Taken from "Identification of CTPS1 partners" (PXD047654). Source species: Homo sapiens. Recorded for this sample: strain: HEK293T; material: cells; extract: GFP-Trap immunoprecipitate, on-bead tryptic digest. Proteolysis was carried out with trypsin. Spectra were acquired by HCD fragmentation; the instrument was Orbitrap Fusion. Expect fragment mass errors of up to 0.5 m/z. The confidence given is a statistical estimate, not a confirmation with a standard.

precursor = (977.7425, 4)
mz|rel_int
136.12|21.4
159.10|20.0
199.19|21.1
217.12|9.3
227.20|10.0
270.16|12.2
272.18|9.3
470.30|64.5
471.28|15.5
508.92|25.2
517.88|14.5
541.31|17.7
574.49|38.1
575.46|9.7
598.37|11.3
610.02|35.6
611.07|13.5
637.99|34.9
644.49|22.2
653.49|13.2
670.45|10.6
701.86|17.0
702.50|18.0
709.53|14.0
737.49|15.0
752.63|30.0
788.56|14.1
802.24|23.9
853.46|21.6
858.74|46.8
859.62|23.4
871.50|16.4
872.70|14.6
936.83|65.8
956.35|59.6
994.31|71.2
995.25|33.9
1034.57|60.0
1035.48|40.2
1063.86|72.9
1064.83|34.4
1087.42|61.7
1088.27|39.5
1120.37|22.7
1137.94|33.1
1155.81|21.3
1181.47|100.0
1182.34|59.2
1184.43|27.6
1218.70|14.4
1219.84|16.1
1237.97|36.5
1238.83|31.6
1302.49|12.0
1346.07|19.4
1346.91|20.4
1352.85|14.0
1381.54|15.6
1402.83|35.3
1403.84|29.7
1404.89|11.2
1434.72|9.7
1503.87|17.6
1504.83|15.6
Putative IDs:
- ILGQEGDASYLASEISTWDGVIVTPSEKAYEKPPEK 99%
Modifications: none | Molecular formula: C175H271N41O60 | Mass error: -0.2 ppm | Explained intensity: 61% | Cleavages seen: 16 of 35 | Residues whose order the peaks leave open: G3-E5, G6-S9, A12-E14, G20-V21, P25-K32, P33-K36
Peaks accounted for: 470.30 is y(4) | 1402.83 is y(12) | 701.86 is y(12) 2+ | 1503.87 is y(13) | 752.63 is y(13) 2+ | 802.24 is y(14) 2+ | 858.74 is y(15) 2+ | 936.83 is y(17) 2+ | 994.31 is y(18) 2+ | 1087.42 is y(19) 2+ | 1137.94 is y(20) 2+ | 1181.47 is y(21) 2+ | 1237.97 is y(22) 2+ | 1381.54 is y(25) 2+ | 227.20 is b(2) | 541.31 is b(5) | 871.50 is b(9) | 1034.57 is b(10) | 517.88 is b(10) 2+ | 574.49 is b(11) 2+ | 1434.72 is b(14) | 709.53 is y(6)-H2O | 853.46 is b(9)-H2O | 199.19 is a(2) | 598.37 is y(5) or b(6) | 610.02 is y(10) 2+ or b(12) 2+ | 653.49 is y(11) 2+ or b(13) 2+ | 1218.70 is y(10) or b(12) | 1302.49 is y(23) 2+ or b(25) 2+ | 1346.07 is y(24) 2+ or b(26) 2+ | 136.12 is immonium Y | 159.10 is immonium W | 471.28 is y(4) 13C | 1035.48 is b(10) 13C | 1403.84 is y(12) 13C | 1504.83 is y(13) 13C